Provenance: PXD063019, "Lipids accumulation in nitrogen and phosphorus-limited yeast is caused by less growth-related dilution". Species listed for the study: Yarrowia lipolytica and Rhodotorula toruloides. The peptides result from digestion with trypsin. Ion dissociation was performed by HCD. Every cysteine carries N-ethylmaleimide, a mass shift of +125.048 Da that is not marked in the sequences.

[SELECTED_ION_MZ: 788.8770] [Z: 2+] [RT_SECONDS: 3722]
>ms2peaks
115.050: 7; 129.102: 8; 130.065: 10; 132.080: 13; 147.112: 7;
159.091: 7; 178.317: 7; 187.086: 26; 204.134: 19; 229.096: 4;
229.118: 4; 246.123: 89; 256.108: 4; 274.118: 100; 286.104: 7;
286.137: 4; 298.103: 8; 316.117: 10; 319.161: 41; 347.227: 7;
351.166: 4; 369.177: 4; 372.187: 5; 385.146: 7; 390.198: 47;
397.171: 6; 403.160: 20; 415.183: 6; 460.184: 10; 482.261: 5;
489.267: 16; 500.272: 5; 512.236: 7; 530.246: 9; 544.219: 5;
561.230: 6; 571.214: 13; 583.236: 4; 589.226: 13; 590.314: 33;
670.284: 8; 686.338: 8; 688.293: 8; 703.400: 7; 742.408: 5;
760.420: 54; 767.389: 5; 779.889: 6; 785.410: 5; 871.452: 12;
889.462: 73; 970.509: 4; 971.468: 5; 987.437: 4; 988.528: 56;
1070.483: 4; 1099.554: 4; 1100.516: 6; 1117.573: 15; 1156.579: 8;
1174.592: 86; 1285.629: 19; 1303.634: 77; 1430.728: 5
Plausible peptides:
1) SWEGEVEGLTVADGK, probability 99%
Mods: none
Chemical formula: C68H105N17O26
Intensity explained: 82%
Bonds covered: 13 of 14
Cleavage: one end was not made by the enzyme
Residues the ladder does not order: S1-W2
Fragment ions: 129.10 -> y(1)-H2O, 147.11 -> y(1), 159.09 -> imm W, 204.13 -> y(2), 229.12 -> internal EV, 246.12 -> a(2), 256.11 -> b(2)-H2O, 274.12 -> b(2), 286.14 -> internal GEV, 319.16 -> y(3), 372.19 -> y(4)-H2O, 385.15 -> b(3)-H2O, 390.20 -> y(4), 403.16 -> b(3), 415.18 -> internal EGEV, 460.18 -> b(4), 489.27 -> y(5), 561.23 -> a(5), 571.21 -> b(5)-H2O, 589.23 -> b(5), 590.31 -> y(6), 670.28 -> b(6)-H2O, 688.29 -> b(6), 703.40 -> y(7), 742.41 -> y(8)-H2O, 760.42 -> y(8), 871.45 -> y(9)-H2O, 889.46 -> y(9), 987.44 -> b(9), 988.53 -> y(10), 1070.48 -> b(10)-H2O, 1099.55 -> y(11)-H2O, 1117.57 -> y(11), 1156.58 -> y(12)-H2O, 1174.59 -> y(12), 1285.63 -> y(13)-H2O, 1303.63 -> y(13)